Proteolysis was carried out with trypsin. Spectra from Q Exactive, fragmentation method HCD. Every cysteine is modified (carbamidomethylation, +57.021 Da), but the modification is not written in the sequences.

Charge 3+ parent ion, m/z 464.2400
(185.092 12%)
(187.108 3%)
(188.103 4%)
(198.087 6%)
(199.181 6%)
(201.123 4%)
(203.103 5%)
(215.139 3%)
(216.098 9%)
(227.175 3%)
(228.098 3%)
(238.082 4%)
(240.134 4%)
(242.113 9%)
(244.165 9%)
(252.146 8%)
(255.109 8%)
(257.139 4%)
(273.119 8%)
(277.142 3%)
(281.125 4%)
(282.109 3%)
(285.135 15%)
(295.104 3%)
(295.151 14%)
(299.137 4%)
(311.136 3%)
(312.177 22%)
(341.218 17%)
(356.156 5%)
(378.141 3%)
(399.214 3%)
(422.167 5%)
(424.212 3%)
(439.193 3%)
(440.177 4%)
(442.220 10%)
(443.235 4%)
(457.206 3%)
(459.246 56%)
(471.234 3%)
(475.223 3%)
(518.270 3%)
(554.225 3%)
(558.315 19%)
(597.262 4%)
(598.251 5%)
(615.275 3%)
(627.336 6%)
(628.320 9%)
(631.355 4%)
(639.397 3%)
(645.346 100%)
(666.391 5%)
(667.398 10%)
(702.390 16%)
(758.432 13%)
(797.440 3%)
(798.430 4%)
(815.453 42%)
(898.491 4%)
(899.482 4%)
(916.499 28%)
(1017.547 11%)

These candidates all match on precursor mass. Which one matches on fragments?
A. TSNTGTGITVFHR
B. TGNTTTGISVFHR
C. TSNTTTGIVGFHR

The answer is B, TGNTTTGISVFHR. For the b and y ions, the match counts are 4 for A, 9 for B and 3 for C.

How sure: high
Explained peaks: TT-H2O internal at 185.092; SV internal at 187.108; NT-CO internal at 188.103; NT-H2O internal at 198.087; IS internal at 201.123; TT internal at 203.103; NT internal at 216.098; b3-H2O at 255.109; FH-CO internal at 257.139; b3 at 273.119; FH internal at 285.135; y2-NH3 at 295.151; y2 at 312.177; b4-H2O at 356.156; y3-NH3 at 442.220; b5-H2O at 457.206; y3 at 459.246; SVFH internal at 471.234; y4 at 558.315; b7-H2O at 615.275; y5-H2O at 627.336; y5-NH3 at 628.320; y5 at 645.346; y6 at 758.432; y7-H2O at 797.440; y7-NH3 at 798.430; y7 at 815.453; y8-H2O at 898.491; y8 at 916.499; y9 at 1017.547